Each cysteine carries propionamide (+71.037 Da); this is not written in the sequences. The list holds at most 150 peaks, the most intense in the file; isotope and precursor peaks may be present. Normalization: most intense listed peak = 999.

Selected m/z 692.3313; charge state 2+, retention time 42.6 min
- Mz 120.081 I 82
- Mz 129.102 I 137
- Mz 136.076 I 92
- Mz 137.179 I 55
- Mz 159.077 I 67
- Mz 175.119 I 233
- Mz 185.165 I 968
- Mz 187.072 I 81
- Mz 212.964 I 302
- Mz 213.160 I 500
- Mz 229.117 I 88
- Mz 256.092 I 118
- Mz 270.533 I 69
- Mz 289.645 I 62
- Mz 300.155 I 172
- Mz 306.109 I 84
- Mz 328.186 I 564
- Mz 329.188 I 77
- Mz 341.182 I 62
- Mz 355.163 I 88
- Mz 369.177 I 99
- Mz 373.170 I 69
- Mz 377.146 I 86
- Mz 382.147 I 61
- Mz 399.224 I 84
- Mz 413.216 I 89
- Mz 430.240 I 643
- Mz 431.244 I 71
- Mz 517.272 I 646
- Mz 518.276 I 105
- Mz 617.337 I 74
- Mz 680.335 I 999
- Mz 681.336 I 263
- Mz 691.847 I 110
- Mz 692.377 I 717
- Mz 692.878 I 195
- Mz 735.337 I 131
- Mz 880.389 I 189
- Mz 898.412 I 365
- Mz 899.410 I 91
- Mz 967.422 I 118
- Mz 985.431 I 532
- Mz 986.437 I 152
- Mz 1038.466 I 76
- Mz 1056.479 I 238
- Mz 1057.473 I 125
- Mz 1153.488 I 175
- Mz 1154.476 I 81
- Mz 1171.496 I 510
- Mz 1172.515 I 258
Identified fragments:
175.119  y1
430.240  y4
517.272  y5
680.335  y6
898.412  y7
985.431  y8
1056.479  y9
1171.496  y10
213.160  b2
328.186  b3
399.224  b4
413.216  y4-NH3
880.389  y7-H2O
967.422  y8-H2O
1038.466  y9-H2O
1153.488  y10-H2O
1154.476  y10-NH3
185.165  a2
159.077  int AS
187.072  int DA
229.117  int LD
300.155  int LDA
306.109  int SW(+31.99)
377.146  int ASW(+31.99)
136.076  immonium Y
329.188  b3 13C
431.244  y4 13C
518.276  y5 13C
681.336  y6 13C
899.410  y7 13C
986.437  y8 13C
Candidate: VLDASW(+31.99)YSPGTR
Assignment confidence: strong, 90%
Molecular formula: C61H90N16O21; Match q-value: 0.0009; Protein: Thiosulfate sulfurtransferase (TST, P00586); Neutral mass: 1382.648 Da

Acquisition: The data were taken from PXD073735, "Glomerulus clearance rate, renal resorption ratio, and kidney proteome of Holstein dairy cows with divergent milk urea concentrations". Sample: Bos taurus. Sample details: strain: German Holstein; material: kidney cortex and medulla; medium: total mixed ration, 15% crude protein. Peptides were generated by digestion with trypsin. Mass spectrometer: Q Exactive HF.